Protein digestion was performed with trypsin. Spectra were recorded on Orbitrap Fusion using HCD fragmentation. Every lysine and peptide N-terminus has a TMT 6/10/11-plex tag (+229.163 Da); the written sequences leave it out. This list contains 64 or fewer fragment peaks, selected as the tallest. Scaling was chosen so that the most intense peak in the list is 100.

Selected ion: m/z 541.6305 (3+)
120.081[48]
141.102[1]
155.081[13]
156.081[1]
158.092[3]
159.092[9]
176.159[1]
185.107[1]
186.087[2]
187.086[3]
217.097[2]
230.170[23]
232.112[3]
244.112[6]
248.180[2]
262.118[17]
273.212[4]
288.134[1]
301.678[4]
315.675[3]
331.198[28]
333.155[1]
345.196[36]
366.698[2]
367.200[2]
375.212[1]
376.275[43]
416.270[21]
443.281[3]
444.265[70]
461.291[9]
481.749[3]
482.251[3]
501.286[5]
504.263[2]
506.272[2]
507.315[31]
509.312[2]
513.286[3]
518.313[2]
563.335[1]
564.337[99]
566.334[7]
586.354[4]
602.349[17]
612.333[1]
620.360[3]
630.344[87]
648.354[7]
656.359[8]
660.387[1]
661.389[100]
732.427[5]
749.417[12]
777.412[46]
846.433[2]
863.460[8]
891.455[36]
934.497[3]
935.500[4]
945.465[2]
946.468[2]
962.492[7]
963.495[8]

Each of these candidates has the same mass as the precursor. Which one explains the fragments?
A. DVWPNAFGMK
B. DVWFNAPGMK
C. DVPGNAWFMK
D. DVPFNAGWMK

Candidate B: DVWFNAPGMK.

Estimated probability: 99%
Annotation: 120.081 is imm F, 155.081 is internal PG, 158.092 is internal NA-28, 159.092 is imm W, 186.087 is internal NA, 230.170 is whole tag, 262.118 is internal FN, 331.198 is y4^2, 333.155 is internal FNA, 345.196 is b1, 376.275 is y1, 416.270 is a2, 444.265 is b2, 507.315 is y2, 564.337 is y3, 602.349 is a3, 612.333 is b3-18, 630.344 is b3, 661.389 is y4, 732.427 is y5, 749.417 is a4, 777.412 is b4, 863.460 is a5, 891.455 is b5, 934.497 is a6, 935.500 is a6+i, 945.465 is b6-17, 946.468 is b6-17+i, 962.492 is b6, 963.495 is b6+i